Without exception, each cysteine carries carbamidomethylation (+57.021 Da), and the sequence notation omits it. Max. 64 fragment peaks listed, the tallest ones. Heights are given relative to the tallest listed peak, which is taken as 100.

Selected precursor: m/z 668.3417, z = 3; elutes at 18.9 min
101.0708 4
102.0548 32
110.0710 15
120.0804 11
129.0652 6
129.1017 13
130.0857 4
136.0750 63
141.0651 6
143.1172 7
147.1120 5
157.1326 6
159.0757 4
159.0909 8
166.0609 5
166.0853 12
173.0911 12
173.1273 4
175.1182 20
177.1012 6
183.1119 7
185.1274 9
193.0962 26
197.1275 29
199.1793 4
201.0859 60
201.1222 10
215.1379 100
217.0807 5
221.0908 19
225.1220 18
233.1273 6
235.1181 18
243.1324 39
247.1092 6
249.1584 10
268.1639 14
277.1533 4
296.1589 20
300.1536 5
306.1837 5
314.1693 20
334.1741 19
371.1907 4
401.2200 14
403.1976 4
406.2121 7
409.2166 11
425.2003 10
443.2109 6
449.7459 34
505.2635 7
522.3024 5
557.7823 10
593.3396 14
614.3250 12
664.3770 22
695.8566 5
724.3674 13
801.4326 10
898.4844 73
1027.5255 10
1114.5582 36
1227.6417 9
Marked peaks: y1 = 175.1182 | y3 = 409.2166 | y4 = 522.3024 | y5 = 593.3396 | y6 = 664.3770 | y7 = 801.4326 | y7^2 = 401.2200 | y8 = 898.4844 | y8^2 = 449.7459 | y9 = 1027.5255 | y10 = 1114.5582 | y10^2 = 557.7823 | y11 = 1227.6417 | y11^2 = 614.3250 | y12^2 = 695.8566 | y13^2 = 724.3674 | b2 = 243.1324 | b3 = 314.1693 | b4 = 443.2109 | y9-H2O^2 = 505.2635 | b2-H2O = 225.1220 | b3-H2O = 296.1589 | b4-H2O = 425.2003 | a1 = 102.0548 | a2 = 215.1379 | LA-CO internal = 157.1326 | AE-CO internal = 173.0911 | IS-CO internal = 173.1273 | IS-H2O internal = 183.1119 | LA internal = 185.1274 | GY-CO internal = 193.0962 | AE internal = 201.0859 | IS internal = 201.1222 | SE internal = 217.0807 | GY internal = 221.0908 | PH internal = 235.1181 | YI-CO internal = 249.1584 | YI internal = 277.1533 | ELG internal = 300.1536 | LGY internal = 334.1741 | AELG internal = 371.1907 | Imm-H = 110.0710 | Imm-Y = 136.0750
Suggested sequence: ELAELGYISEPHAAIAYR [firm, 99%]
PTMs: none
Molecular formula: C91H139N23O28
Calculated monoisotopic mass: 2002.0160 Da
Error: -6.3 ppm
Matched intensity: 83%
Backbone bonds with an ion: 15 of 17
Measured neutral mass: 2002.003 Da
Residues the ladder does not order: E1-L2, A16-Y17

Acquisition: The proteins had been digested by trypsin. The spectra come from Q Exactive HF, and fragmentation was by HCD.